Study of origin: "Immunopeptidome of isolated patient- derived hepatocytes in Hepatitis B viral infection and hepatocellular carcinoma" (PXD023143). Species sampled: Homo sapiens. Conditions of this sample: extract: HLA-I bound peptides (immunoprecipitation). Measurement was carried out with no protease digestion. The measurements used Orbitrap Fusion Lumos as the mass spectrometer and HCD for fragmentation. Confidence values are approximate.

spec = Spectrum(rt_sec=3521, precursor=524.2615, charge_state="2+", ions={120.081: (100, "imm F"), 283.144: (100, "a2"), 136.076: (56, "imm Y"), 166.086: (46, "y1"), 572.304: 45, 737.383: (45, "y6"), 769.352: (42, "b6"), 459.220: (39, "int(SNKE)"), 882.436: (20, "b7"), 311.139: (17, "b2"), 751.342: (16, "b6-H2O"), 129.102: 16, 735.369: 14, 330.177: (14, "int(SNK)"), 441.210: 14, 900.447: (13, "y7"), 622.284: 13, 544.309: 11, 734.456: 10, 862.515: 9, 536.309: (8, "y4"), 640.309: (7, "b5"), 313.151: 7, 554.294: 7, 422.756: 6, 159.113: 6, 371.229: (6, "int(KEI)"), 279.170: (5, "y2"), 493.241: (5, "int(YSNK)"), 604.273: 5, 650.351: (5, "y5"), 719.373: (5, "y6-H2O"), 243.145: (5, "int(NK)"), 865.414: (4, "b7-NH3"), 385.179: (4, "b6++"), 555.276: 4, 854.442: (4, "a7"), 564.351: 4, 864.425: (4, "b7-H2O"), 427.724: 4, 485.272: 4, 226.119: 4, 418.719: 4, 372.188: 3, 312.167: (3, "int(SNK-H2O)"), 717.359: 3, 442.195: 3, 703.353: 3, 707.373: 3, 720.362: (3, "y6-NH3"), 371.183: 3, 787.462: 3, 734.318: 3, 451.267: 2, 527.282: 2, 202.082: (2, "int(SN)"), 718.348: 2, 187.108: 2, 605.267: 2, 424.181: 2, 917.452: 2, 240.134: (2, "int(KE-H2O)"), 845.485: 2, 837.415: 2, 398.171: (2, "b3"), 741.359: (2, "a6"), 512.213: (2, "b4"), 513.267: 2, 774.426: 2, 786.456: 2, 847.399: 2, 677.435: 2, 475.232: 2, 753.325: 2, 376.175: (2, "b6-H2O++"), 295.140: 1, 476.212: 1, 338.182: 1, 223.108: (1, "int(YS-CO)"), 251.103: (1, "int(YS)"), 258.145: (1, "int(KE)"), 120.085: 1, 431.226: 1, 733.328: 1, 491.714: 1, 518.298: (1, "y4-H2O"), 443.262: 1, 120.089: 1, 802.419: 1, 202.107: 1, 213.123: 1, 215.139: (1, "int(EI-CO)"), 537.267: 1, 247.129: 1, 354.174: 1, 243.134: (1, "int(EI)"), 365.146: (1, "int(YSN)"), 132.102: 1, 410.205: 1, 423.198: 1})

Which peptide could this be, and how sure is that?
FYSNKEIF (confident)
Another precursor seems to contribute: SVQGIIIYR (2+), giving b2 at 187.11, y2 at 338.18, b4 at 372.19, y3 at 451.27, b5 at 485.27, y4 at 564.35, y5 at 677.44, y6 at 734.46, y7 at 862.52